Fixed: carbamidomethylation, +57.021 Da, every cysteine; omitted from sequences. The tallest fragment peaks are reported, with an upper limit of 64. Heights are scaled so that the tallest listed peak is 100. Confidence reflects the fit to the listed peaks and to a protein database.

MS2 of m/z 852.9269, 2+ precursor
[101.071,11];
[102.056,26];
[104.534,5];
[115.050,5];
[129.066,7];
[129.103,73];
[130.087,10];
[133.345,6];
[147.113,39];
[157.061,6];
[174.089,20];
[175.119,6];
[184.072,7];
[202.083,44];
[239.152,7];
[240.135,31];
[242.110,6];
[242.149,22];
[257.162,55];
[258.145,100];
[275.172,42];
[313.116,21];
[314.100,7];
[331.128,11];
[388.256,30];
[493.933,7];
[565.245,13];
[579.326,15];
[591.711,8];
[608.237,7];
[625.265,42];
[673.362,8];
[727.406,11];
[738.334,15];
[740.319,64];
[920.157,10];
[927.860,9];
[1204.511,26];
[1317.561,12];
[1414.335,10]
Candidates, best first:
- NSENTGTKENEIIQK: 90%
Modifications: none | Elemental formula: C69H117N21O29 | Intensity explained: 65% | Backbone bonds with an ion: 6 of 14 | Neutral mass: 1703.839 Da
What each peak is:
- y2-NH3, 258.145
- y1-H2O, 129.103
- y2-H2O, 257.162
- b2, 202.083
- y2, 275.172
- y1, 147.113
- y3, 388.256
- b11, 1204.511
- imm(E), 102.056
- int. IQ, 242.149
- b3-H2O, 313.116
- a2, 174.089
- y6-NH3, 727.406
- imm(Q), 101.071
- b3, 331.128
- y1-NH3, 130.087
- b3-NH3, 314.100
- b2-H2O, 184.072

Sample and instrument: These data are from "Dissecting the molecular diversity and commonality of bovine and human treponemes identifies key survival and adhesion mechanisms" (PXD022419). Conditions of this sample: material: cell pellet. Peptides were generated by digestion with trypsin. The spectra were recorded on Q Exactive.